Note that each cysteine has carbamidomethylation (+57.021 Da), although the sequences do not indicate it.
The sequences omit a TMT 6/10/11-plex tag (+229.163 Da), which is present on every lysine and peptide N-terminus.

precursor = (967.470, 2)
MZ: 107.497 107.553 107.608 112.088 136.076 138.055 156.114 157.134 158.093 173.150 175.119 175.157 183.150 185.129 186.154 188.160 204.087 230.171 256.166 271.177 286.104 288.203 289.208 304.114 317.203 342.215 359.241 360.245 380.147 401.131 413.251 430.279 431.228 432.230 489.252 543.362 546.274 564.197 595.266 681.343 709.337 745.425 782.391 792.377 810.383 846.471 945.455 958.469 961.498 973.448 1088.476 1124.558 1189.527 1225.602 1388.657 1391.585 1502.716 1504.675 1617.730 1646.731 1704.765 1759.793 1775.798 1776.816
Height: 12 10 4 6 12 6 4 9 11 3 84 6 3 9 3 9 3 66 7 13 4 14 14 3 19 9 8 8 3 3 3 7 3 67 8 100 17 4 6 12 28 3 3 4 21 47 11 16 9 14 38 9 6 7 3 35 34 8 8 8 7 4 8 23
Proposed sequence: SDGGYTYDTSDLAAIR
How sure: 99%
Modifications: only the fixed ones; Elemental formula: C80[13C]4H129N20[15N]O31; Theoretical neutral mass: 1932.9268 Da; Bond coverage: 14 of 15; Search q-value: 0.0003; Organism: Oreochromis niloticus; Measured neutral mass: 1932.925 Da
Peak labels:
m/z 543.362: y5+
m/z 175.119: y1+
m/z 432.230: b2+
m/z 230.171: cleaved tag
m/z 846.471: y8+
m/z 1088.476: b8+
m/z 1391.585: b11+
m/z 1502.716: y14+
m/z 709.337: b5+
m/z 810.383: b6+
m/z 317.203: b1+
m/z 546.274: b4+
m/z 958.469: precursor-H2O++
m/z 289.208: a1+
m/z 288.203: y2+
m/z 973.448: b7+
m/z 271.177: y2-NH3+
m/z 681.343: a5+
m/z 136.076: Y immonium
m/z 158.093: y1-NH3+
m/z 945.455: a7+
m/z 185.129: internal LA
m/z 157.134: internal LA-CO
m/z 961.498: y9+
m/z 342.215: y3-NH3+
m/z 1124.558: y10+
m/z 489.252: b3+
m/z 1646.731: b14+
m/z 1617.730: y15+
m/z 359.241: y3+
m/z 1504.675: b12+
m/z 1225.602: y11+
m/z 256.166: internal LAA
m/z 430.279: y4+
m/z 112.088: R-NH3 immonium
m/z 1189.527: b9+
m/z 792.377: b6-H2O+
m/z 286.104: internal DTS-H2O
m/z 380.147: internal TYD
m/z 413.251: y4-NH3+
m/z 304.114: internal DTS
m/z 745.425: y7+
m/z 782.391: a6+

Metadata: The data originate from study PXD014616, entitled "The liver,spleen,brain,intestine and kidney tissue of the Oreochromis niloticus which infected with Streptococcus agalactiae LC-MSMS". Organism: Oreochromis niloticus niloticus. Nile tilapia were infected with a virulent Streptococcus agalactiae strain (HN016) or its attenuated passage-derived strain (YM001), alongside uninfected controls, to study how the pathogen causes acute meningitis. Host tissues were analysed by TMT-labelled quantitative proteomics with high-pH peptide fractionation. The sample: fraction: 5. The protease used was trypsin. Recorded with HCD fragmentation (instrument: Q Exactive).